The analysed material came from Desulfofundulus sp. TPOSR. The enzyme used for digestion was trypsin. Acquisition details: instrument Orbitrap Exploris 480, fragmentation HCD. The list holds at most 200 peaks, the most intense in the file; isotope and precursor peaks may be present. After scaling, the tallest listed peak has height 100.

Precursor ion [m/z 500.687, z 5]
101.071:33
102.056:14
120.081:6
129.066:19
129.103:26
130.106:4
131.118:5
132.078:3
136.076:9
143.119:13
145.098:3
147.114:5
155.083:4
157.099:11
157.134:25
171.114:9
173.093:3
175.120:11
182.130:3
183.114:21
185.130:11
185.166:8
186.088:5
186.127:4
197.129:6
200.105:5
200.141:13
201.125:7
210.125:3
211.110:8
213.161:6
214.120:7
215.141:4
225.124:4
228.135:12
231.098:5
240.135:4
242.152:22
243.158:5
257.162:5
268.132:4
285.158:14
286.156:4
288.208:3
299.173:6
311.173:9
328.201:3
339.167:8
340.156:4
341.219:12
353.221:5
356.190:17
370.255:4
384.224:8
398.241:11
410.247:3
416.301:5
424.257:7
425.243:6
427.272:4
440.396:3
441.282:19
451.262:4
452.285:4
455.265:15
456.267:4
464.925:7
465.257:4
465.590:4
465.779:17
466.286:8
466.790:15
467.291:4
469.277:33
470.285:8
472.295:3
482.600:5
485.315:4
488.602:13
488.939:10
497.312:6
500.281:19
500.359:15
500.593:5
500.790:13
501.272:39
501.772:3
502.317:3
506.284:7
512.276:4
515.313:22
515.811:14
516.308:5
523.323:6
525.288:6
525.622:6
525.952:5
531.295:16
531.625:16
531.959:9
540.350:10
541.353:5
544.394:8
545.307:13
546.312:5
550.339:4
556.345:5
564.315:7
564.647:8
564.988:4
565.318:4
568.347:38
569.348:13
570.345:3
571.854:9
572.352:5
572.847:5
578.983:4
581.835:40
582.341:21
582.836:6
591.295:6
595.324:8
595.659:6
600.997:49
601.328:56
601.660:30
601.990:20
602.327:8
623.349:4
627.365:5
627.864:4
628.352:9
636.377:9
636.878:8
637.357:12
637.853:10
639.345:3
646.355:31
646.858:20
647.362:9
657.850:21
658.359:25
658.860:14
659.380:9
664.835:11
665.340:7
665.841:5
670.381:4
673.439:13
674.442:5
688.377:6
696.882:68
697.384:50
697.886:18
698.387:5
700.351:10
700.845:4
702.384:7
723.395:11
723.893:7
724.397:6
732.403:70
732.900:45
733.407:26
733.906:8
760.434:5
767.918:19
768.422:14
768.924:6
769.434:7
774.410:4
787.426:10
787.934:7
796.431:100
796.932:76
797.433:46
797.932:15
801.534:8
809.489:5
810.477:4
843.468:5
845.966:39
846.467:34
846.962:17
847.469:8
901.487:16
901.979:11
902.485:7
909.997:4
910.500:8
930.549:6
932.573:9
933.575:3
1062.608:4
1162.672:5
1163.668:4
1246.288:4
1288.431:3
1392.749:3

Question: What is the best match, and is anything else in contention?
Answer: {"LAGGVAVIQVGAATETEMKEKKLR": "secure"}

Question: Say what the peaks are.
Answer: imm Q 101.071 | imm E 102.056 | internal AG 129.066 | internal GV-CO 129.103 | internal GV-CO M+1 130.106 | internal VA-CO 143.119 | internal AT-CO 145.098 | internal AT-H2O 155.083 | internal GV 157.099 | a2 157.134 | internal VA 171.114 | internal AT 173.093 | y1 175.120 | b2 185.130 | internal VI-CO 185.166 | internal AGG 186.088 | internal GAA 200.105 | y3-NH3²⁺ 200.141 | internal VI 213.161 | internal GGV 214.120 | internal QV 228.135 | internal TE 231.098 | b3 242.152 | b3 M+1 243.158 | internal QVG 285.158 | y2 288.208 | b4 299.173 | internal VIQ 341.219 | b5 398.241 | y3 416.301 | a6 441.282 | b6-H2O 451.262 | y11³⁺ 464.925 | y11³⁺ M+1 465.257 | y11³⁺ M+2 465.590 | y7²⁺ 466.790 | y7²⁺ M+1 467.291 | b6 469.277 | y12³⁺ 488.602 | y12³⁺ M+1 488.939 | y13³⁺ 512.276 | y14³⁺ 531.295 | y14³⁺ M+1 531.625 | y14³⁺ M+2 531.959 | a7 540.350 | a7 M+1 541.353 | y4 544.394 | b7-H2O 550.339 | y15³⁺ 564.315 | y15³⁺ M+1 564.647 | b7 568.347 | b7 M+1 569.348 | y9²⁺ 581.835 | y9²⁺ M+1 582.341 | y10-H2O²⁺ 637.357 | y10-H2O²⁺ M+1 637.853 | y10²⁺ 646.355 | y10²⁺ M+1 646.858 | y10²⁺ M+2 647.362 | y5 673.439 | y5 M+1 674.442 | y11-NH3²⁺ 688.377 | y11²⁺ 696.882 | y11²⁺ M+1 697.384 | y11²⁺ M+2 697.886 | y11²⁺ M+3 698.387 | y12-H2O²⁺ 723.395 | y12-H2O²⁺ M+1 723.893 | y12-H2O²⁺ M+2 724.397 | y12²⁺ 732.403 | y12²⁺ M+1 732.900 | y12²⁺ M+2 733.407 | y12²⁺ M+3 733.906 | y13²⁺ 767.918 | y13²⁺ M+1 768.422 | y13²⁺ M+2 768.924 | y14-H2O²⁺ 787.426 | y14-H2O²⁺ M+1 787.934 | y14²⁺ 796.431 | y14²⁺ M+1 796.932 | y14²⁺ M+2 797.433 | y14²⁺ M+3 797.932 | y6 801.534 | b9 809.489 | y15²⁺ 845.966 | y15²⁺ M+1 846.467 | y15²⁺ M+2 846.962 | y15²⁺ M+3 847.469 | y16-NH3²⁺ 901.487 | y16²⁺ 909.997 | y16²⁺ M+1 910.500 | y7 932.573 | y7 M+1 933.575 | y9 1162.672 | y9 M+1 1163.668 | y11 1392.749

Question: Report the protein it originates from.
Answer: Chaperonin GroEL (groL, A0A6N7INE3, Desulfofundulus thermobenzoicus), residues 371 to 394; the same sequence is also encoded elsewhere (other genes: 1).